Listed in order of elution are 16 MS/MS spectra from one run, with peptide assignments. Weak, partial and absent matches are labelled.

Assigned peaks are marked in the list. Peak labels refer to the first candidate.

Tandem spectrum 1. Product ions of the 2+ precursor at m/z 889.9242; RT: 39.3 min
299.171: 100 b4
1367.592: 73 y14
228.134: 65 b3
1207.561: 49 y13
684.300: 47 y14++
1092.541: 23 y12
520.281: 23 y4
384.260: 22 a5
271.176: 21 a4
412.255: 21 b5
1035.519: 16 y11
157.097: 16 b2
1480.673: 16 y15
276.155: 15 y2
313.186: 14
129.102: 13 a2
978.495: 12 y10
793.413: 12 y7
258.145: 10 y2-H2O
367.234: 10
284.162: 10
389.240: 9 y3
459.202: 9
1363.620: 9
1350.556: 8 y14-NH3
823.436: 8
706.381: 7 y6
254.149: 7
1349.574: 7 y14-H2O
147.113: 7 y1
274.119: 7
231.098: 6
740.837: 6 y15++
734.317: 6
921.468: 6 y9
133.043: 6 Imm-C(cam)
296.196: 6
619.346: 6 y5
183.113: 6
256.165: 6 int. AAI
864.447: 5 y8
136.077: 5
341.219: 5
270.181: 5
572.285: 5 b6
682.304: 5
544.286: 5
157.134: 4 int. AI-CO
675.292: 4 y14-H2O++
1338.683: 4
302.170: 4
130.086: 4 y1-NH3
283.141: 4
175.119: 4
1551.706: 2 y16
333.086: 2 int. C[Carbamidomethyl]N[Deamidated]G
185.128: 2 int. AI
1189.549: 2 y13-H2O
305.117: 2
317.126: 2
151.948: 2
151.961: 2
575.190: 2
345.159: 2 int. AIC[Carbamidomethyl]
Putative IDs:
* GVAAIC[Carbamidomethyl]N[Deamidated]GGGGASSVMIEK	99%

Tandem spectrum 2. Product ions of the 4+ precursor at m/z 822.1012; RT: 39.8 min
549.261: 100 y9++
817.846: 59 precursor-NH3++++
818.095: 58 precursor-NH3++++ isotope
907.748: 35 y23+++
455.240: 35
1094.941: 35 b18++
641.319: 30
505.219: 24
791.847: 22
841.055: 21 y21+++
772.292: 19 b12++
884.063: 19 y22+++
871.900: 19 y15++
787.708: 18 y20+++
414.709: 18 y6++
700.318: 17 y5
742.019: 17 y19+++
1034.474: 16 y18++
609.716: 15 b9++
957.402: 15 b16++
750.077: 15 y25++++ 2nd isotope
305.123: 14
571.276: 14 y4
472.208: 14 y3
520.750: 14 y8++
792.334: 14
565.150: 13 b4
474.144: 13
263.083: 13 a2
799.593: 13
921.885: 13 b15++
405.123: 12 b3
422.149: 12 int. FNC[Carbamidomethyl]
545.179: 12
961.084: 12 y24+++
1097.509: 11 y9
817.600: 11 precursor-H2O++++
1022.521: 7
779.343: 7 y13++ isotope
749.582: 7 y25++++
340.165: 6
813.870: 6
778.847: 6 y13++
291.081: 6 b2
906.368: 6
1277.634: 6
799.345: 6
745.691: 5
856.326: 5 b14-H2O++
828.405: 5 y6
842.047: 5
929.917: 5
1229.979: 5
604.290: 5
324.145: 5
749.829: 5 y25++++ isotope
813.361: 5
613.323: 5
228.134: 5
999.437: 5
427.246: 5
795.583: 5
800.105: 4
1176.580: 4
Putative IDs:
* C[Pyro-carbamidomethyl]FNC[Carbamidomethyl]AEC[Carbamidomethyl]HRPLDSVLAC[Carbamidomethyl]DGPDKEVHC[Carbamidomethyl]R	75%

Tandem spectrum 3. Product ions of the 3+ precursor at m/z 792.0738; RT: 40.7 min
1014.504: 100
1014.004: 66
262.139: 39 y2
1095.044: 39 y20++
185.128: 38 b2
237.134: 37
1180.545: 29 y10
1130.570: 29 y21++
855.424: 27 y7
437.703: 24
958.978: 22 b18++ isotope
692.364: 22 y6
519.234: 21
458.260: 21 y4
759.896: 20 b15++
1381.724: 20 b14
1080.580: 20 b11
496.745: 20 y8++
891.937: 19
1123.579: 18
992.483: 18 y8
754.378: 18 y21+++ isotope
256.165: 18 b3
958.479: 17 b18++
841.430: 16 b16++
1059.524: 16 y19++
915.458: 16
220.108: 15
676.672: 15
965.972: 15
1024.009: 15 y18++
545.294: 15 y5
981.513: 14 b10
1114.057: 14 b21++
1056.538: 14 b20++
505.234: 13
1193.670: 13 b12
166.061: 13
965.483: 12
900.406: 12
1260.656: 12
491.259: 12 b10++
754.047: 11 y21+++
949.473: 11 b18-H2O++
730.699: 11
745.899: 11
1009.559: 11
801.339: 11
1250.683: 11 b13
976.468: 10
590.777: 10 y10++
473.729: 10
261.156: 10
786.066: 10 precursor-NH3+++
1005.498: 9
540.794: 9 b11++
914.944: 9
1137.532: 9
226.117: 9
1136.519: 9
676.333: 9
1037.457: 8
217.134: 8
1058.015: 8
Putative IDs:
* IAAASARPENVIGMHYFSPVDK as its M+1 isotope	99%

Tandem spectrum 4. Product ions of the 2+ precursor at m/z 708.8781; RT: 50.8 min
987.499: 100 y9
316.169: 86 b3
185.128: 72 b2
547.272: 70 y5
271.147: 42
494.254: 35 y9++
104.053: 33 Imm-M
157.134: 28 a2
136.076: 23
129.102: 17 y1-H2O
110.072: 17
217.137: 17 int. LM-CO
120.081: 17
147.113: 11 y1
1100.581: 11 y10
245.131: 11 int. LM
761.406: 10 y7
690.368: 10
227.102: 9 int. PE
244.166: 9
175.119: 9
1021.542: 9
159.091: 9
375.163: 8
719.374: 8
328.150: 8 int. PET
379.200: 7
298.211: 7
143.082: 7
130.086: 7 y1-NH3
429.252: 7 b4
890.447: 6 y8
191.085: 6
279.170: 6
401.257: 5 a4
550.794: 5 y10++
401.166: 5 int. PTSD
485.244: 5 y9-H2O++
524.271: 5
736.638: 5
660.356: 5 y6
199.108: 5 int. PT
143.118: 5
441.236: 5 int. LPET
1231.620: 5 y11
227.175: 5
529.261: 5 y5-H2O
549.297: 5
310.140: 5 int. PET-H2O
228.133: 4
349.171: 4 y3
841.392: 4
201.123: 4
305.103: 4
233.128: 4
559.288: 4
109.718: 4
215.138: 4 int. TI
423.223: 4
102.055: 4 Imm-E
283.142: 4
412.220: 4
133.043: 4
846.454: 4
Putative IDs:
* ALMLPETIPTSDK as its M+1 isotope	99%

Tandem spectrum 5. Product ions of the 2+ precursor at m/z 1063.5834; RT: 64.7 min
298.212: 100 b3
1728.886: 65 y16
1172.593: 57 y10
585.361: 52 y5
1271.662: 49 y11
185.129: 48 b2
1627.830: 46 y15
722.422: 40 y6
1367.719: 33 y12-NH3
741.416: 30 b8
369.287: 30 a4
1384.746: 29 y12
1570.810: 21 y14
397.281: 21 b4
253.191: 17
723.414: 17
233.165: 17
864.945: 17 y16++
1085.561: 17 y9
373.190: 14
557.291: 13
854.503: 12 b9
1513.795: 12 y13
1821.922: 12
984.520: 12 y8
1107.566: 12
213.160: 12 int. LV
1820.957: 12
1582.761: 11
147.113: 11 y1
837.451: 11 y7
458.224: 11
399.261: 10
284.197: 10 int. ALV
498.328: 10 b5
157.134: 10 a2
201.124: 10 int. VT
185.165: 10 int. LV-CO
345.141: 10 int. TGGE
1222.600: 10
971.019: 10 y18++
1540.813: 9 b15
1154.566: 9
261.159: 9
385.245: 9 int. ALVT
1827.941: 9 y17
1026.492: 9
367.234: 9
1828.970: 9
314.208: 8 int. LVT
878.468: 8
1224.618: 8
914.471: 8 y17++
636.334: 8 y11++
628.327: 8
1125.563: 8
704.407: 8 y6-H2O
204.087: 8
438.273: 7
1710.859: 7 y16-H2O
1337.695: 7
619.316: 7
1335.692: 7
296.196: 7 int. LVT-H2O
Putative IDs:
* LALVTGGEIVSTFDHPELVK as its M+1 isotope	99%

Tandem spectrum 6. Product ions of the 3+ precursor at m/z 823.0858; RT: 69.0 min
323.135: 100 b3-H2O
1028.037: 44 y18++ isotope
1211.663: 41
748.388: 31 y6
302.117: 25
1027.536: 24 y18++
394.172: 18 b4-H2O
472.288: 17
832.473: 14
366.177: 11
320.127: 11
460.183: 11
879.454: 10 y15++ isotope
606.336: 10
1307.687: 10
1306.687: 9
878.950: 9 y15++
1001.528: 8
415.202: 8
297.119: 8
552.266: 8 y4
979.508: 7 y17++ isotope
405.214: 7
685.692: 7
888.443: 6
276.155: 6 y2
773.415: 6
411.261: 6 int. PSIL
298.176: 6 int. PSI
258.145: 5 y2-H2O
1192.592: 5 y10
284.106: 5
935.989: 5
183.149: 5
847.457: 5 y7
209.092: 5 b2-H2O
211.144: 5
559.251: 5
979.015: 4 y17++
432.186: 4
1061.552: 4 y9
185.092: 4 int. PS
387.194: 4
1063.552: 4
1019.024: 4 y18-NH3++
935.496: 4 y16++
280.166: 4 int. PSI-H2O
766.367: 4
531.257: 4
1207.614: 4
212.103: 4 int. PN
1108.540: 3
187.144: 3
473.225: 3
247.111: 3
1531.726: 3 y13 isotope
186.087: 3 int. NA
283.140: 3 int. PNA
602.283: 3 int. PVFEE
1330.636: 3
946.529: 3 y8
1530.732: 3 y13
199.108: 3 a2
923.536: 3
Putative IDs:
* EPNAPSILLNSHMDVVPVFEEK as its M+2 isotope	95%

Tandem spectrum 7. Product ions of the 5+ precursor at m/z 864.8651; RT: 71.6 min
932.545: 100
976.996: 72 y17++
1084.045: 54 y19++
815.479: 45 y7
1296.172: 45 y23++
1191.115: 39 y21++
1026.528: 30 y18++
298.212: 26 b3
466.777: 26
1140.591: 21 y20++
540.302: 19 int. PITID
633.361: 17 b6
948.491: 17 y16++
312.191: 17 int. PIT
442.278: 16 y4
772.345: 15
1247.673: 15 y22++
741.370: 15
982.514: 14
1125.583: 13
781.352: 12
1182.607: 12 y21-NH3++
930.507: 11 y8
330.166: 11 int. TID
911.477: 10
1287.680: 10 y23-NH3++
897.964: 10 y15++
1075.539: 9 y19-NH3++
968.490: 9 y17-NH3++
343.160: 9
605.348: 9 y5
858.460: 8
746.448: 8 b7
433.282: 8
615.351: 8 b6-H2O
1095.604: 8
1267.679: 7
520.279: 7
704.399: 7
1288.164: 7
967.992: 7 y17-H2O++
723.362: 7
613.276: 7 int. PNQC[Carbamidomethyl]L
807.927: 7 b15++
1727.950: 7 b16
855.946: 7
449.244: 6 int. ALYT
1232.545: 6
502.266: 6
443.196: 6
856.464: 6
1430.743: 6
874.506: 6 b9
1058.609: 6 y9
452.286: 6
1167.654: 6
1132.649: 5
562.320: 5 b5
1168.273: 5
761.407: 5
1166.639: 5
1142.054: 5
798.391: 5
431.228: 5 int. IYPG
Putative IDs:
* LALYTALAGIKPNQC[Carbamidomethyl]LPITIDVGTNNEEHLKDPIYPGIR as its M+2 isotope	98%

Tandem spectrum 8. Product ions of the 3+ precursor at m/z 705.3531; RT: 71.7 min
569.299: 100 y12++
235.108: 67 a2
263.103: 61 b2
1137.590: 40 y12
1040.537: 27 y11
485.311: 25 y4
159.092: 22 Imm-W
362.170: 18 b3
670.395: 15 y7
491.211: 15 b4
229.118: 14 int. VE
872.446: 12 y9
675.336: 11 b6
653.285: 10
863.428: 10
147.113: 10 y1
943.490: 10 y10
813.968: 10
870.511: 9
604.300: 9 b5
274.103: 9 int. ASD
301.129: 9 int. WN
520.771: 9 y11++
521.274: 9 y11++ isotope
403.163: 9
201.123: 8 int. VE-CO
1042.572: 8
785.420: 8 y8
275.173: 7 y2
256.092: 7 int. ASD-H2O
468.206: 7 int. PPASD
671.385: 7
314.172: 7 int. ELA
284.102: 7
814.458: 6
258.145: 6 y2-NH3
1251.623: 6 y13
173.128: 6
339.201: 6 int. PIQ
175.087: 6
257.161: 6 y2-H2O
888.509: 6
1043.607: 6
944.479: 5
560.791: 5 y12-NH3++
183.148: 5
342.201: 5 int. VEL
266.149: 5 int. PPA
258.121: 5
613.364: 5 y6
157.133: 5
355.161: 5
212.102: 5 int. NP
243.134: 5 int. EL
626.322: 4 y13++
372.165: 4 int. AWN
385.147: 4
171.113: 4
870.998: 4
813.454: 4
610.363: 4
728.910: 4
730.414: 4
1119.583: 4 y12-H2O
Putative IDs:
* DFVELAWNPPASDGGAPIQK as its M+2 isotope	99%

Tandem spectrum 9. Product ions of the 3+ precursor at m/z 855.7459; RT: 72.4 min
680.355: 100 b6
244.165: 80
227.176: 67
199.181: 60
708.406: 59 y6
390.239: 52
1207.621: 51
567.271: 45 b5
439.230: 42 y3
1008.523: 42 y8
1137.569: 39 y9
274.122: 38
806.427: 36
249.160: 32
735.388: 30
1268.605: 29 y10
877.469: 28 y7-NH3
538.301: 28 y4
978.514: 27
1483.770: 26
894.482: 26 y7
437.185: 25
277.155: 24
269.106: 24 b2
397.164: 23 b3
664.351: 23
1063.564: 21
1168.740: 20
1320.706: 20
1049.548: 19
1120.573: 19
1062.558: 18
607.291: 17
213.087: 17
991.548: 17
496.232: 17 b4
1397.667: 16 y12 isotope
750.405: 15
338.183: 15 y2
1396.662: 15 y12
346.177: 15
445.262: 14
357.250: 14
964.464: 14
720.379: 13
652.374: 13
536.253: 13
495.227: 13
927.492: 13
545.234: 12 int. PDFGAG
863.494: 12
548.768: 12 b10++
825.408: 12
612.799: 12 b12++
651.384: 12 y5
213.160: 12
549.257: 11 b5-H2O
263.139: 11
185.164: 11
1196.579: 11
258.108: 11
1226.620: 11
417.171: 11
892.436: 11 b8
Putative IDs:
* MHQVAIPDFGAGAMENWGLVTYR as its M+2 isotope	99%

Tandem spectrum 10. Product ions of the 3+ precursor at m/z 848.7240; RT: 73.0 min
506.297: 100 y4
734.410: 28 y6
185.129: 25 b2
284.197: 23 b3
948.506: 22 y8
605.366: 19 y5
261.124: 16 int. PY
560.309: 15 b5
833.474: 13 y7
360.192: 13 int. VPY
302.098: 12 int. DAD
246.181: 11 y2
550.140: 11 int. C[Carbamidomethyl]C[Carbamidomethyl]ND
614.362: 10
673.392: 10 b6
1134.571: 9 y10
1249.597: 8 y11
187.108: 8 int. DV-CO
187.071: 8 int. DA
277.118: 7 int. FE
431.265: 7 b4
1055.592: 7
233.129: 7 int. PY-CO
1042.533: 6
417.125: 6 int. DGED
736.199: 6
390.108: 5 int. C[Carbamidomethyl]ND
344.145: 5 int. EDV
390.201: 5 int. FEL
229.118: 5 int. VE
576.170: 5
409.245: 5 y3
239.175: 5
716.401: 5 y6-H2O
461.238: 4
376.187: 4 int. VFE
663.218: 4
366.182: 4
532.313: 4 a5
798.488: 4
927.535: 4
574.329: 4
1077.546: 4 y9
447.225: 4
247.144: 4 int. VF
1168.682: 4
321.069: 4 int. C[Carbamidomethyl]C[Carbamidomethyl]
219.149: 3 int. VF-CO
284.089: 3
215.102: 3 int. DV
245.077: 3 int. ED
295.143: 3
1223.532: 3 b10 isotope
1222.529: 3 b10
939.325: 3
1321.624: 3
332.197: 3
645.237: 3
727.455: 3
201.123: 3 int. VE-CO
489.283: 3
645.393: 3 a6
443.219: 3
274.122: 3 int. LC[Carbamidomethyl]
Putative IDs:
* ALVFELC[Carbamidomethyl]C[Carbamidomethyl]NDADGEDVEVPYVK as its M+2 isotope	99%

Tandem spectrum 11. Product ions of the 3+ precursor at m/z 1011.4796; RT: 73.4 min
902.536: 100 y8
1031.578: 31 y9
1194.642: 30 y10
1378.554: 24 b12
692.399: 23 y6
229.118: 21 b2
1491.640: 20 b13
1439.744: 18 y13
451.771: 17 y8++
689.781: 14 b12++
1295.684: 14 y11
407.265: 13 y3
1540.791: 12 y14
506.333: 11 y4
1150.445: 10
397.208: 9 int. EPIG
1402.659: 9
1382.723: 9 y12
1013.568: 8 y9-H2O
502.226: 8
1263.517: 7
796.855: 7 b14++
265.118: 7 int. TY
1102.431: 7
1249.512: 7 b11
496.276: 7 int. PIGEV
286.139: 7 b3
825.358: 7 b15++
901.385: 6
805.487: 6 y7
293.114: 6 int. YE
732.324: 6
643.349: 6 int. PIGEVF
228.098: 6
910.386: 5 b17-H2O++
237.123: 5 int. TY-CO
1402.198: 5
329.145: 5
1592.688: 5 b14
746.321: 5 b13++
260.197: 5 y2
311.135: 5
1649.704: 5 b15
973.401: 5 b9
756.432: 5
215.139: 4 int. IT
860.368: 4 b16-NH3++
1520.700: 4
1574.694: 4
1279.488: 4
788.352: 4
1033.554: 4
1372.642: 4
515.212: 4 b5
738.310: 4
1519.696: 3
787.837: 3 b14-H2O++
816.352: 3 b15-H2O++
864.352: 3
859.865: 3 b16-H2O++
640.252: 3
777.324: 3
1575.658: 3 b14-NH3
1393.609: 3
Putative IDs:
* VEGNDSSFHEFEITGSTYEPIGEVFLK as its M+1 isotope	99%

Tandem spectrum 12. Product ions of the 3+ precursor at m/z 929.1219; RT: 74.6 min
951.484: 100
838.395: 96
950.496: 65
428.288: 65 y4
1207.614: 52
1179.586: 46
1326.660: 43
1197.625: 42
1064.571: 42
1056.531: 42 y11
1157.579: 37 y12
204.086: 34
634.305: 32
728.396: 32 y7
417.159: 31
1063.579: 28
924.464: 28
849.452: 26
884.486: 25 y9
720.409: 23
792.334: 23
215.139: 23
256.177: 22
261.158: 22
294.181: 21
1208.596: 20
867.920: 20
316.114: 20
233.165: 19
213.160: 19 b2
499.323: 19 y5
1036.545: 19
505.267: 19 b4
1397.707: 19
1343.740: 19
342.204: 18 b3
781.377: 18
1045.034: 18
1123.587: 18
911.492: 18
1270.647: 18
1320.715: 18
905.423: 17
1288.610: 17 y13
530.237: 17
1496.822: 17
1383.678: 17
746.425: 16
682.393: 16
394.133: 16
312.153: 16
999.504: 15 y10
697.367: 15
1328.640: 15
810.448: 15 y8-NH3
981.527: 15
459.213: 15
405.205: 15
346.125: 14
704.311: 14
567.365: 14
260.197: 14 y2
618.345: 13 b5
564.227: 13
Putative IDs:
* IVEYLQSM[Oxidation]NEISAMTGDGVNDAPALK as its M+3 isotope	80%
* IVEYLQSMNEISAM[Oxidation]TGDGVNDAPALK as its M+3 isotope	15%
The doubt is over which residue is modified.

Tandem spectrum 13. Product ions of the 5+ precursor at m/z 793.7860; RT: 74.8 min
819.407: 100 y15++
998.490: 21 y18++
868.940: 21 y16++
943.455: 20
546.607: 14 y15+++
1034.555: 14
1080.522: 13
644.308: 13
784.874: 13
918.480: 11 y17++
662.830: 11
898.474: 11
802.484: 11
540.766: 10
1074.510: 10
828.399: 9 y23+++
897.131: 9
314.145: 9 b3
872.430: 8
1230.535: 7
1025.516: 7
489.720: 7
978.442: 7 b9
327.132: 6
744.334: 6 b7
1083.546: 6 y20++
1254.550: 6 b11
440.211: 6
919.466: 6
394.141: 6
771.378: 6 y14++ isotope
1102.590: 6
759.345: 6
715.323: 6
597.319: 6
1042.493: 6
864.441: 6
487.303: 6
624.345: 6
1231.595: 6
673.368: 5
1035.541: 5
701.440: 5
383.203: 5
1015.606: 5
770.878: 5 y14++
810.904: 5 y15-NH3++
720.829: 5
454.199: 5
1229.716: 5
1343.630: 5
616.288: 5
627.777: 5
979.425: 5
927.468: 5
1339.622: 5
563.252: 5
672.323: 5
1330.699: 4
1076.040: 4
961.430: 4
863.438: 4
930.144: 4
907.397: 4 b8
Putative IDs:
* NQAPDAFYAFELLESTGIC[Carbamidomethyl]VVPGSGFGQRPGTHHFR as its M+2 isotope	90%

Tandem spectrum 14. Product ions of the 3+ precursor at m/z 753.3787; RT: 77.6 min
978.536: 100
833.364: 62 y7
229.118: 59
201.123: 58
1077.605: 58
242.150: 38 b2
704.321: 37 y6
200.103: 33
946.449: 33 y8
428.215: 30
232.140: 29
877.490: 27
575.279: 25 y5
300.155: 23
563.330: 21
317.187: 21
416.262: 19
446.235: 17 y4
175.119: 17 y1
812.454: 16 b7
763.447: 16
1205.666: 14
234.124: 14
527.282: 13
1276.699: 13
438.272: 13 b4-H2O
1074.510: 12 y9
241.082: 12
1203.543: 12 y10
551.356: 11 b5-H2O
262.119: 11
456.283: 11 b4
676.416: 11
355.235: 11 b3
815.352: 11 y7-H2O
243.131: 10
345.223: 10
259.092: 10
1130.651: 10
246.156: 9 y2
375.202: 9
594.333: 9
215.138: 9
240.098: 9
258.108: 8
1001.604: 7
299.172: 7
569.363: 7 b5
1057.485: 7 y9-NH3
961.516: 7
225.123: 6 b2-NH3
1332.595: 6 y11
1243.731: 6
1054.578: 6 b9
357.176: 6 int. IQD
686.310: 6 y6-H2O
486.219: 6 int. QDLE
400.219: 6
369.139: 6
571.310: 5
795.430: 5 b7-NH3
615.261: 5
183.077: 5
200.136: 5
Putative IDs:
* LQLTIQDLEEQLEEEEAAR as its M+1 isotope	99%

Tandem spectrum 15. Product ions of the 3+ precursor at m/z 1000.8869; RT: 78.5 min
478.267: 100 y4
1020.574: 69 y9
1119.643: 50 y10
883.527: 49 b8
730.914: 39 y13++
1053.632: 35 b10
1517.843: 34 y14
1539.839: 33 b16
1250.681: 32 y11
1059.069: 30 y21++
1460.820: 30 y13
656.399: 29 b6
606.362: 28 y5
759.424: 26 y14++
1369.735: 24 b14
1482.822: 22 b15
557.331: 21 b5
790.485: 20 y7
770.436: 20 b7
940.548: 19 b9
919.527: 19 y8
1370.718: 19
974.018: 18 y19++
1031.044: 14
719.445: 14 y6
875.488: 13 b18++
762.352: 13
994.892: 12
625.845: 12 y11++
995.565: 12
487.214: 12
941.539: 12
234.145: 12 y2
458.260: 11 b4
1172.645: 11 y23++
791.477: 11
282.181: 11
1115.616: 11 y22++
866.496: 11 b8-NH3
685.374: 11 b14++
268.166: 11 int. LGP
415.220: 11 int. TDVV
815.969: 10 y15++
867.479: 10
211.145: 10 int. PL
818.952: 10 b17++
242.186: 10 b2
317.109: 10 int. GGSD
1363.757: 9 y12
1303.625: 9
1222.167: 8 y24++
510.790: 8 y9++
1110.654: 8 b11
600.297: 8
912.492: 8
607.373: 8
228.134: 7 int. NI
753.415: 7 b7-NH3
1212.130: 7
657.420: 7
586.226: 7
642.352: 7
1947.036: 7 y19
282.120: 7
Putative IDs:
* KITDVVNIGIGGSDLGPLMVTEALKPFSK as its M+1 isotope	99%

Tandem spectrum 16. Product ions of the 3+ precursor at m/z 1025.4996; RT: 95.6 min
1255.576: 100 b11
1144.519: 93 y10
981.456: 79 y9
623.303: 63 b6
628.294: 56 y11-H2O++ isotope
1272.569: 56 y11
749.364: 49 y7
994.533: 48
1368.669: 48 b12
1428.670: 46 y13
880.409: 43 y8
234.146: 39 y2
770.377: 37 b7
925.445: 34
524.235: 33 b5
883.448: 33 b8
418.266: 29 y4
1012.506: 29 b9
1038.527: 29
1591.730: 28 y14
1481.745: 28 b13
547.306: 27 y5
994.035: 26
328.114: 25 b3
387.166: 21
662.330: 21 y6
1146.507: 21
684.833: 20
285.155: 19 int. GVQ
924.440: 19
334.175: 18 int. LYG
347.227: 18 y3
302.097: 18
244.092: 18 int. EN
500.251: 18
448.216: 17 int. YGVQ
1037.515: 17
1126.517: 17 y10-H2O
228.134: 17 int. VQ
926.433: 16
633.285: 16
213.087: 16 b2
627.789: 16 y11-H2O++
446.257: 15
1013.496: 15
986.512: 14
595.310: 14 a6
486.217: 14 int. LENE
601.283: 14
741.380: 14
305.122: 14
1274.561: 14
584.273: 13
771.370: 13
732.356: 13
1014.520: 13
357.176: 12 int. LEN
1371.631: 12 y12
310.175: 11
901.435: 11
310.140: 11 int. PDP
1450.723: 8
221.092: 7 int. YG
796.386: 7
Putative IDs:
* DPDPVVFLENELLYGVQYTMSDEALSK as its M+2 isotope	98%

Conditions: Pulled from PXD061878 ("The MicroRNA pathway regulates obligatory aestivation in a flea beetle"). The specimen is from Psylliodes chrysocephalus. Recorded for this sample: material: whole body, adult females (pool of 4). Digestion of the proteins employed trypsin. The mass spectrometer used was Q Exactive, with HCD as the fragmentation method.